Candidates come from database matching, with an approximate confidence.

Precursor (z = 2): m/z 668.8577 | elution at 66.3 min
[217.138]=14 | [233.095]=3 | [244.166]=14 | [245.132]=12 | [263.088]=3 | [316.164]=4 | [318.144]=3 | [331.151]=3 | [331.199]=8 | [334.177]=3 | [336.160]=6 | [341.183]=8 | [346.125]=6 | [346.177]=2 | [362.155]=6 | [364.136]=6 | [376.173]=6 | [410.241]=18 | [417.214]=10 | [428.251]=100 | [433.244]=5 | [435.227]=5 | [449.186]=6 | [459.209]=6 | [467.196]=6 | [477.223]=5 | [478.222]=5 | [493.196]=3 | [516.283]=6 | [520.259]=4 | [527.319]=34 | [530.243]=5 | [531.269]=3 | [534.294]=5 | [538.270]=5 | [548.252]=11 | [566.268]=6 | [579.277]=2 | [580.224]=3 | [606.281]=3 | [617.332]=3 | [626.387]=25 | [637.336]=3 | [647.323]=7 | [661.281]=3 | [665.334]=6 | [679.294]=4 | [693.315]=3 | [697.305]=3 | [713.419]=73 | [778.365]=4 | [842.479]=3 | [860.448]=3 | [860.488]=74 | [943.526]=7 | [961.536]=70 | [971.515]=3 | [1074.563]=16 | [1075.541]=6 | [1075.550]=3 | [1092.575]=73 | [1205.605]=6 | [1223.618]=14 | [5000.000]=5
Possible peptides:
- IMMTFSVVPSPK: 0.99
Molecular formula: C61H101N13O16S2
Calculated mass: 1335.6931 Da
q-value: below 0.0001
Precursor neutral mass: 1335.701 Da
Identified fragments: 244.166 (y2), 331.199 (y3), 428.251 (y4), 527.319 (y5), 626.387 (y6), 713.419 (y7), 860.488 (y8), 961.536 (y9), 1092.575 (y10), 1223.618 (y11), 245.132 (b2), 376.173 (b3), 477.223 (b4), 410.241 (y4-H2O), 842.479 (y8-H2O), 943.526 (y9-H2O), 1074.563 (y10-H2O), 1075.550 (y10-NH3), 1205.605 (y11-H2O), 459.209 (b4-H2O), 606.281 (b5-H2O), 693.315 (b6-H2O), 1075.541 (b10-H2O), 217.138 (a2), 233.095 (int MT), 263.088 (int MM), 316.164 (int FSV-H2O), 334.177 (int FSV), 346.125 (int MMT-H2O), 364.136 (int MMT), 433.244 (int FSVV), 435.227 (int TFSV), 467.196 (int MTFS)

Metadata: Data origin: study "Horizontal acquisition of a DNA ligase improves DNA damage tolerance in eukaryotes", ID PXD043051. The sample originates from Adineta vaga. Sample details: material: whole animal soluble protein extract. Protease: trypsin. Data were collected on timsTOF Pro.